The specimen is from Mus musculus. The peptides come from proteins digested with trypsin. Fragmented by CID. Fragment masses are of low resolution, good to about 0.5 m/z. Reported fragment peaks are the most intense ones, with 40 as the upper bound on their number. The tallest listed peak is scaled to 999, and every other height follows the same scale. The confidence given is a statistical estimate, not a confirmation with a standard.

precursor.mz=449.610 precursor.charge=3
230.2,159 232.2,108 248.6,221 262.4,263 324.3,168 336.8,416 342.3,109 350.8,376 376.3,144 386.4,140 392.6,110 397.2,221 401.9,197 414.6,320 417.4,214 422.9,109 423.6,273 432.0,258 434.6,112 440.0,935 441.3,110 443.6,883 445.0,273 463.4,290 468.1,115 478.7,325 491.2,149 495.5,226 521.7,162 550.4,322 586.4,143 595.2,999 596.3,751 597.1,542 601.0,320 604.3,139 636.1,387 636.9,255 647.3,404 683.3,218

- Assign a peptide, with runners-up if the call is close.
  1. [TMT6plex]-RVQSPSSK[TMT6plex], very strong

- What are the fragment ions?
  376.3 = y1, 463.4 = y2, 550.4 = y3, 647.3 = y4, 324.3 = y4(2+), 432.0 = y6(2+), 386.4 = b1, 350.8 = b4(2+)

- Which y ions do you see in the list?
  y1, y2, y3, y4 and y6.

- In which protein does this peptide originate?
  Mitoguardin 2 (Miga2, Q8BK03), residues 108 to 115 (other genes whose proteins hold it: 1).